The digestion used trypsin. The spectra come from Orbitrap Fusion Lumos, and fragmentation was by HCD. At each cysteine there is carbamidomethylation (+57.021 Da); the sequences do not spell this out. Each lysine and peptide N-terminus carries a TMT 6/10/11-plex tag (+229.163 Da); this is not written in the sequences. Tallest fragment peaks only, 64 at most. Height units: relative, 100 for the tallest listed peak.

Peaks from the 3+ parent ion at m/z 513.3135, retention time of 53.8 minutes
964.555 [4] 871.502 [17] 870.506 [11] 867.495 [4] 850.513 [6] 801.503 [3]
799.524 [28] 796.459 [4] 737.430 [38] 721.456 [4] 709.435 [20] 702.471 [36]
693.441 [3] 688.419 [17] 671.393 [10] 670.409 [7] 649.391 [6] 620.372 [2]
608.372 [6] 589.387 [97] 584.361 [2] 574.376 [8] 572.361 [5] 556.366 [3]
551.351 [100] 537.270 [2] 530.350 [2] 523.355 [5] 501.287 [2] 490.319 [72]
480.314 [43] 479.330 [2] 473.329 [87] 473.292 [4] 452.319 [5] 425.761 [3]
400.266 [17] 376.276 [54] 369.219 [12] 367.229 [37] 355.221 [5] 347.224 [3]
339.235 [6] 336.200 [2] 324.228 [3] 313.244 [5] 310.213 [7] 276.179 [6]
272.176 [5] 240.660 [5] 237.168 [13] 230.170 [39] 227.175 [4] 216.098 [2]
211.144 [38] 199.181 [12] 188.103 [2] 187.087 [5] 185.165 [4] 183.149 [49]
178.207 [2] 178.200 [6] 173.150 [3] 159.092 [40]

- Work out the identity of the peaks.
  376.276: y(1) | 473.329: y(2) | 237.168: y(2)^2+ | 574.376: y(3) | 688.419: y(4) | 801.503: y(5) | 367.229: b(1) | 480.314: b(2) | 240.660: b(2)^2+ | 551.351: b(3) | 276.179: b(3)^2+ | 737.430: b(4) | 369.219: b(4)^2+ | 850.513: b(5) | 425.761: b(5)^2+ | 964.555: b(6) | 556.366: y(3)-18 | 670.409: y(4)-18 | 671.393: y(4)-17 | 336.200: y(4)-17^2+ | 339.235: a(1) | 452.319: a(2) | 523.355: a(3) | 709.435: a(4) | 188.103: internal NT-28 | 216.098: internal NT | 159.092: imm. W | 230.170: whole tag

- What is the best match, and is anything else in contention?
  - HLAWINTPK - 0.99

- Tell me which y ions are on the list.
  y1, y2, y3, y4 and y5.